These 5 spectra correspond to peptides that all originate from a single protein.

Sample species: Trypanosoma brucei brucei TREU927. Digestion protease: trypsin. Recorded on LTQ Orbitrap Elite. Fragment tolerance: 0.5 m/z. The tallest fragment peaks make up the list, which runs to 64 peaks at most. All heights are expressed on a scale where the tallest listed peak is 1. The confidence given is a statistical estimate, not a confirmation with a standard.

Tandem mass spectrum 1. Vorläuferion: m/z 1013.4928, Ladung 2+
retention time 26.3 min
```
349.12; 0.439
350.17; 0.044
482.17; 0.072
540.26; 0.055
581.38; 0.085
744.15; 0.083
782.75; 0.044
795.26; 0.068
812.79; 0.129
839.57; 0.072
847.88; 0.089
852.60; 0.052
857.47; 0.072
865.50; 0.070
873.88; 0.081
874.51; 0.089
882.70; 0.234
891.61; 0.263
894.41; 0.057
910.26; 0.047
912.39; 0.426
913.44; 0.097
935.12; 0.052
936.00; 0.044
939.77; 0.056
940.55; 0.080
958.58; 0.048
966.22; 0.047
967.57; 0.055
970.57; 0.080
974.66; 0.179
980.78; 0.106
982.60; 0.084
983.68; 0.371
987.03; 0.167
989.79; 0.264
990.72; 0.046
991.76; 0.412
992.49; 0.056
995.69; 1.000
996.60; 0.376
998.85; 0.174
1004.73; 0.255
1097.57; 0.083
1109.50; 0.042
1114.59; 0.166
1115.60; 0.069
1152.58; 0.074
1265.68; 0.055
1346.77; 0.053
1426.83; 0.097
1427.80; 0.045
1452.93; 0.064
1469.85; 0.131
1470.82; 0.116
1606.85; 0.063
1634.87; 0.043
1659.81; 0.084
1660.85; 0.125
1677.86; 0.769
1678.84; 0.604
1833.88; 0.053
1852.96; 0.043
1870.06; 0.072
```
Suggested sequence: FPSAHGFLTRPYSTDSSR
Conf.: very strong, 99%
Not ruled out: none
Matched peaks: 349.12 (y3); 912.39 (y8); 812.79 (y14++); 847.88 (y15++); 891.61 (y16++); 540.26 (b5); 857.47 (b8); 958.58 (b9); 1114.59 (b10); 1677.86 (b15); 894.41 (y8-H2O); 1152.58 (y10-NH3); 1265.68 (y11-NH3); 1469.85 (y13-NH3); 1606.85 (y14-NH3); 940.55 (b9-H2O); 1097.57 (b10-NH3); 1659.81 (b15-H2O); 1660.85 (b15-NH3); 1833.88 (b17-H2O); 1346.77 (a12); 744.15 (b7 or y13++); 882.70 (y16-H2O++ or b16++); 1004.73 (precursor-H2O++); 350.17 (y3 13C); 913.44 (y8 13C); 1115.60 (b10 13C); 1470.82 (y13-NH3 13C); 1678.84 (b15 13C)

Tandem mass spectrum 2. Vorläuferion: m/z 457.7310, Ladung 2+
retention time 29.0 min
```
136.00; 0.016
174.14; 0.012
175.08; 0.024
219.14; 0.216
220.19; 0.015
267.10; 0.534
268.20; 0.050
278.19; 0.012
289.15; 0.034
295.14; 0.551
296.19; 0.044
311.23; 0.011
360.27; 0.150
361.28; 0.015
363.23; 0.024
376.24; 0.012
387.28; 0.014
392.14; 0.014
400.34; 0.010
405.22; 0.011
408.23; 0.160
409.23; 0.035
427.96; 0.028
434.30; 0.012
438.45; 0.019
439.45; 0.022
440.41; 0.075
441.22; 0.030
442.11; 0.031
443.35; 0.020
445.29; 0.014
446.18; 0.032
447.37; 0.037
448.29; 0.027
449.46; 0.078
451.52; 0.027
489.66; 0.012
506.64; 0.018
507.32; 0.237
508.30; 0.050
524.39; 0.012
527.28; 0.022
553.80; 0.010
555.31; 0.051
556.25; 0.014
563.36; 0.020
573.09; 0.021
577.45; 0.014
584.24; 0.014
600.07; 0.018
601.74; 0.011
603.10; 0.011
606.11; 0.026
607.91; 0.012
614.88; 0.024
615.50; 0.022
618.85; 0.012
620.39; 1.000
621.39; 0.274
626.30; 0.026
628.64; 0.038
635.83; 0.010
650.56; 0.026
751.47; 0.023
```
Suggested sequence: YMLFANR
Conf.: very strong, 99%
Not ruled out: none
Matched peaks: 175.08 (y1); 289.15 (y2); 360.27 (y3); 507.32 (y4); 620.39 (y5); 751.47 (y6); 295.14 (b2); 408.23 (b3); 555.31 (b4); 626.30 (b5); 267.10 (a2); 527.28 (a4); 361.28 (y3 13C); 409.23 (b3 13C); 508.30 (y4 13C); 556.25 (b4 13C); 621.39 (y5 13C)

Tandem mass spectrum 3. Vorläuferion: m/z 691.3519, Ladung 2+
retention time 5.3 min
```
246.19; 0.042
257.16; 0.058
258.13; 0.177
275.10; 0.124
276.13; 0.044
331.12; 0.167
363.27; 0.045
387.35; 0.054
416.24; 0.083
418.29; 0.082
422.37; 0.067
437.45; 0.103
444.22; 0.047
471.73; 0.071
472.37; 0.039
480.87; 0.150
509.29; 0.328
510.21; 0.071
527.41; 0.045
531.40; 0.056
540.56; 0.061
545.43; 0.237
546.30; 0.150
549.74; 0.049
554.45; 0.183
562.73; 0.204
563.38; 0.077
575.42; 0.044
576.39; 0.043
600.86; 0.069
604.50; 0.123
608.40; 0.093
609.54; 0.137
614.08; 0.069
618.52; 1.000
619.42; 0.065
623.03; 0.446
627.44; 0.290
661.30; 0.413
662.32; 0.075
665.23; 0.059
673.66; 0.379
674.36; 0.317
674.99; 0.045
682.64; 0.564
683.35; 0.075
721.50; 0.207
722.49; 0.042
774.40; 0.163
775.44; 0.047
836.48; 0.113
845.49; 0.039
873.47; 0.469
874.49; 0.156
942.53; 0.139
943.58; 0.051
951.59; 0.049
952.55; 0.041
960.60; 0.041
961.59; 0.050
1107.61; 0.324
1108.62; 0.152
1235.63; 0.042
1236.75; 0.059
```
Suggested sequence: HHRDDIVSFQK
Conf.: very strong, 99%
Not ruled out: none
Matched peaks: 422.37 (y3); 509.29 (y4); 608.40 (y5); 721.50 (y6); 836.48 (y7); 951.59 (y8); 1107.61 (y9); 623.03 (y10++); 546.30 (b4); 661.30 (b5); 331.12 (b5++); 774.40 (b6); 873.47 (b7); 437.45 (b7++); 960.60 (b8); 480.87 (b8++); 1235.63 (b10); 618.52 (b10++); 942.53 (b8-H2O); 845.49 (a7); 258.13 (y2-NH3 or b2-NH3); 275.10 (b2 or y2); 545.43 (y9-H2O++ or b9-H2O++); 554.45 (y9++ or b9++); 682.64 (precursor-H2O++); 510.21 (y4 13C); 662.32 (b5 13C); 722.49 (y6 13C); 775.44 (b6 13C); 874.49 (b7 13C); 1108.62 (y9 13C)

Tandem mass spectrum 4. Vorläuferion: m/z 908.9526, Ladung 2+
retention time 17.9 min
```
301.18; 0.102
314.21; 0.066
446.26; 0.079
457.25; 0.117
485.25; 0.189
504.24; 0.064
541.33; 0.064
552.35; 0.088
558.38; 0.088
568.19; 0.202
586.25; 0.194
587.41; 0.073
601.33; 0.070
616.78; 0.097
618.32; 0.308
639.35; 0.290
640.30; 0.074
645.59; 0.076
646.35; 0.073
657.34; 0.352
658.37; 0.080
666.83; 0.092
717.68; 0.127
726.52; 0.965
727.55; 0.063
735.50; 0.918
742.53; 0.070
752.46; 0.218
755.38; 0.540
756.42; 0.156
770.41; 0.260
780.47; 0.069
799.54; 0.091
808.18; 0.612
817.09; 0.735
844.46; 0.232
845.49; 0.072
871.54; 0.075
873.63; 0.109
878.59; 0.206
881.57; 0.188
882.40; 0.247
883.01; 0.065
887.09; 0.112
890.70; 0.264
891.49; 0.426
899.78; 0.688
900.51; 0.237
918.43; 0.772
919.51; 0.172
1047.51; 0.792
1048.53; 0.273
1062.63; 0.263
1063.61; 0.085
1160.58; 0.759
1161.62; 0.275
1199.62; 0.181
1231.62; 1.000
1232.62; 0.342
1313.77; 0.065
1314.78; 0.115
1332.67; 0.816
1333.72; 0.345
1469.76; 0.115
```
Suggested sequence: ALYHTALEYHNETVR
Conf.: very strong, 99%
Not ruled out: none
Matched peaks: 504.24 (y4); 618.32 (y5); 755.38 (y6); 918.43 (y7); 1047.51 (y8); 1160.58 (y9); 1231.62 (y10); 616.78 (y10++); 1332.67 (y11); 666.83 (y11++); 1469.76 (y12); 735.50 (y12++); 817.09 (y13++); 873.63 (y14++); 485.25 (b4); 586.25 (b5); 657.34 (b6); 770.41 (b7); 1062.63 (b9); 1199.62 (b10); 1313.77 (b11); 601.33 (y5-NH3); 568.19 (b5-H2O); 639.35 (b6-H2O); 752.46 (b7-H2O); 457.25 (a4); 558.38 (a5); 742.53 (a7); 871.54 (a8); 899.78 (precursor-H2O++); 587.41 (b5 13C); 658.37 (b6 13C); 756.42 (y6 13C); 919.51 (y7 13C); 1048.53 (y8 13C); 1063.61 (b9 13C); 1161.62 (y9 13C); 1232.62 (y10 13C); 1333.72 (y11 13C)

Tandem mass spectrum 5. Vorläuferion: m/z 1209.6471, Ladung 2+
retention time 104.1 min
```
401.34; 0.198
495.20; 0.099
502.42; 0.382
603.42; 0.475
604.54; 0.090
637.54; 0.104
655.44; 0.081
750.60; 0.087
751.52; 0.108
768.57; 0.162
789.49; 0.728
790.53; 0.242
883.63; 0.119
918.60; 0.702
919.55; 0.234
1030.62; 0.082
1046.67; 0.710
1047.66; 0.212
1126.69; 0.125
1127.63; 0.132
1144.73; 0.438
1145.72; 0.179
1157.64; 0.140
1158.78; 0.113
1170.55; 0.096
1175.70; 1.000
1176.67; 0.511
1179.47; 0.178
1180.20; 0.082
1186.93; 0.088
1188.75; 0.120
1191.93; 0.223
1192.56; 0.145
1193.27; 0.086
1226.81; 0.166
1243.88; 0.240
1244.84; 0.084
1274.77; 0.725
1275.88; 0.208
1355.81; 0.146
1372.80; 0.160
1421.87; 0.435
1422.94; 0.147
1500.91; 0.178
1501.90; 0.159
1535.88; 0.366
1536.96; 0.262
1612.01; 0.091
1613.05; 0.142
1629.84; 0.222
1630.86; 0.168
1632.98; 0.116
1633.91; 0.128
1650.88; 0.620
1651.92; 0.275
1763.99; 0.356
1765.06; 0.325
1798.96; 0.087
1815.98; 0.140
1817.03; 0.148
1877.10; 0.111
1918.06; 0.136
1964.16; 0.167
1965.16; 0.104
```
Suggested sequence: VNVAASLLDNFVEQEWTTILR
Conf.: strong, 90%
Not ruled out: none
Matched peaks: 401.34 (y3); 502.42 (y4); 603.42 (y5); 789.49 (y6); 918.60 (y7); 1046.67 (y8); 1175.70 (y9); 1274.77 (y10); 1421.87 (y11); 1535.88 (y12); 1650.88 (y13); 1763.99 (y14); 1877.10 (y15); 1964.16 (y16); 655.44 (b7); 768.57 (b8); 883.63 (b9); 1144.73 (b11); 1243.88 (b12); 1372.80 (b13); 1500.91 (b14); 1629.84 (b15); 1815.98 (b16); 1157.64 (y9-H2O); 1632.98 (y13-H2O); 1633.91 (y13-NH3); 637.54 (b7-H2O); 750.60 (b8-H2O); 751.52 (b8-NH3); 1126.69 (b11-H2O); 1127.63 (b11-NH3); 1226.81 (b12-NH3); 1355.81 (b13-NH3); 1798.96 (b16-NH3); 604.54 (y5 13C); 790.53 (y6 13C); 919.55 (y7 13C); 1047.66 (y8 13C); 1145.72 (b11 13C); 1158.78 (y9-H2O 13C); 1176.67 (y9 13C); 1244.84 (b12 13C); 1275.88 (y10 13C); 1422.94 (y11 13C); 1501.90 (b14 13C); 1536.96 (y12 13C); 1630.86 (b15 13C); 1651.92 (y13 13C); 1765.06 (y14 13C); 1817.03 (b16 13C); 1965.16 (y16 13C)

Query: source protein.
Mitochondrial SSU ribosomal protein (Tb11.02.0130, Q386Q7).

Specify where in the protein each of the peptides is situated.
FPSAHGFLTRPYSTDSSR (438-455), HHRDDIVSFQK (500-510), ALYHTALEYHNETVR (641-655), VNVAASLLDNFVEQEWTTILR (662-682), YMLFANR (711-717).

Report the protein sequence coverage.
72 of 747 amino acid residues (10%).